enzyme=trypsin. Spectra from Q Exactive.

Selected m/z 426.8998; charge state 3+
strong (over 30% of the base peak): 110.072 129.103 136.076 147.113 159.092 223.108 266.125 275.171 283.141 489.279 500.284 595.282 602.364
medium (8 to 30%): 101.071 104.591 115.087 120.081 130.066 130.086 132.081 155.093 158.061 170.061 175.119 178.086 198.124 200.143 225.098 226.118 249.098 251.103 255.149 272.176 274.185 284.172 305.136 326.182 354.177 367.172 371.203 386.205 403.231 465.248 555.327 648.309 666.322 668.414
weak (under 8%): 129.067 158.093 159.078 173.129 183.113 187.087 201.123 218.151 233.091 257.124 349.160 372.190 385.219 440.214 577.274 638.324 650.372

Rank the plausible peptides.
{"HQTLDALPQGAK": "secure"}

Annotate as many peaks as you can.
mz,ion
500.284,y(5)
110.072,Imm-H
129.103,y(1)-H2O
266.125,b(2)
275.171,y(3)
595.282,b(5)
147.113,y(1)
283.141,int(PQG)
666.322,b(6)
130.086,y(1)-NH3
354.177,int(PQGA)
367.172,b(3)
386.205,y(4)-NH3
249.098,b(2)-NH3
101.071,Imm-Q
403.231,y(4)
648.309,b(6)-H2O
385.219,y(4)-H2O
638.324,a(6)
201.123,y(2)-NH3
577.274,b(5)-H2O
349.160,b(3)-H2O
257.124,int(QGA)
218.151,y(2)

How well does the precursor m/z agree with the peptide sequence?
The theoretical m/z is 426.8982, which gives an error of +3.7 ppm.

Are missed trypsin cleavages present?
No, none.

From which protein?
Lipoprotein, YaeC family (L490_0142, A0ABR4RJD9), residues 115 to 126.

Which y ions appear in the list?
y1, y2, y3, y4 and y5.